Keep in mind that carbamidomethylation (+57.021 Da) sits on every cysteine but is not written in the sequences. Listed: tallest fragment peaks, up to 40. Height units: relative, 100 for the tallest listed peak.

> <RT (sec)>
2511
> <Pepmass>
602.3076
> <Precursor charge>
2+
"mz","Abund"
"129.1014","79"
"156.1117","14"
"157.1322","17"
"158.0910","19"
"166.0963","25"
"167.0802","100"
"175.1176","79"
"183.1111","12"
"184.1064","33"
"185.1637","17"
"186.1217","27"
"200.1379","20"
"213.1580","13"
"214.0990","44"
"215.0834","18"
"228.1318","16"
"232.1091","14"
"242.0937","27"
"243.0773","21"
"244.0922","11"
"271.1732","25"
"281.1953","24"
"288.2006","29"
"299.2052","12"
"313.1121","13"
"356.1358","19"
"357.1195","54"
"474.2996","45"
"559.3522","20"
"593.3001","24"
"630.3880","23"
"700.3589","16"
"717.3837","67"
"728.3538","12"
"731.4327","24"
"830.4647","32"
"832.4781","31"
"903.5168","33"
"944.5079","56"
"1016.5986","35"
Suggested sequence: QMNLNESVLR (very high)
Formula: C49H86N16O17S
Monoisotopic mass: 1202.6078 Da
Share of listed intensity explained: 50%
Bonds covered: 6 of 9
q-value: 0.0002
Source protein: Small ribosomal subunit protein bS6 (rpsF, Q9X8U2)
Position in protein: 78-87
Stretches of unproven order: Q1-M2, N5-E6, S7-V8
Peak identities: {"y1-NH3": 158.0910, "y1": 175.1176, "int. VL-CO": 185.1637, "int. NL-CO": 200.1379, "int. VL": 213.1580, "int. NL": 228.1318, "a2": 232.1091, "b2-H2O": 242.0937, "b2-NH3": 243.0773, "int. NE": 244.0922, "y2-NH3": 271.1732, "y2": 288.2006, "b3-H2O": 356.1358, "b3-NH3": 357.1195, "y4": 474.2996, "p-H2O(2+)": 593.3001, "y6-NH3": 700.3589, "y6": 717.3837, "y7": 830.4647, "y8": 944.5079}

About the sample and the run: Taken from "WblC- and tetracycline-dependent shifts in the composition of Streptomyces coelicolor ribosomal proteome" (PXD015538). The sample was obtained from Streptomyces coelicolor A3(2). The sample: strain: A3(2); material: 70S ribosome fraction; genotype: wild type; treatment: untreated. Digestion enzyme: trypsin. The instrument in this experiment was Q Exactive; ions were fragmented by HCD.